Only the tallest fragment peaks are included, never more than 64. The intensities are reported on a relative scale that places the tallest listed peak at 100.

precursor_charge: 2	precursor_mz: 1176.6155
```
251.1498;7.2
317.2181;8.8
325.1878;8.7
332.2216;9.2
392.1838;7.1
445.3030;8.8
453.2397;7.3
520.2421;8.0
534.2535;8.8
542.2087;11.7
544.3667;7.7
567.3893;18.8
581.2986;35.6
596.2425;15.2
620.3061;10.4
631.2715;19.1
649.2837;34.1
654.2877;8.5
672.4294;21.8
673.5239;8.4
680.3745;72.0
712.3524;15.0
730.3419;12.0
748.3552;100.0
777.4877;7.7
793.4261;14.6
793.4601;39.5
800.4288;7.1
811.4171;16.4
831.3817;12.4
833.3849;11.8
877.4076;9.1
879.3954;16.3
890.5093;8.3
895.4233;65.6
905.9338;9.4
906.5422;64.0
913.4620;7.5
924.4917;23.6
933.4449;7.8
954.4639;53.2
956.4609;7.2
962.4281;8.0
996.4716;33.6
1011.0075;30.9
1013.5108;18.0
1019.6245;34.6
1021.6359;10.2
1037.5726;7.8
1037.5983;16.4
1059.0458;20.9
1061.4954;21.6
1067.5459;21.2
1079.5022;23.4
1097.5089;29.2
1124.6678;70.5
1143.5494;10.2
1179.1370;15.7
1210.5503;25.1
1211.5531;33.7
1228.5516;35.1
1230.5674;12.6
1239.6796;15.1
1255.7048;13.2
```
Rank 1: EQIYDVFTTMPQNIQVILLS, very high
PTMs: none
Bonds covered: 11 of 19
Measured neutral mass: 2351.216 Da
Peaks accounted for:
- 332.2216: y3
- 392.1838: internal-IYD
- 445.3030: y4
- 520.2421: internal-QIYD
- 534.2535: b4
- 544.3667: y5
- 631.2715: b5-H2O
- 649.2837: b5
- 672.4294: y6
- 680.3745: internal-PQNIQV
- 730.3419: b6-H2O
- 748.3552: b6
- 877.4076: b7-H2O
- 895.4233: b7
- 996.4716: b8
- 1079.5022: b9-H2O
- 1097.5089: b9
- 1124.6678: y10
- 1210.5503: b10-H2O
- 1211.5531: b10-NH3
- 1228.5516: b10
- 1255.7048: y11

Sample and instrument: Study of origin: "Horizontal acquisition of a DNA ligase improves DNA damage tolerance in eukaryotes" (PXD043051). Origin (species): Adineta vaga. The sample: material: whole animal soluble protein extract. The proteins were cleaved with trypsin. Spectra were acquired on timsTOF Pro.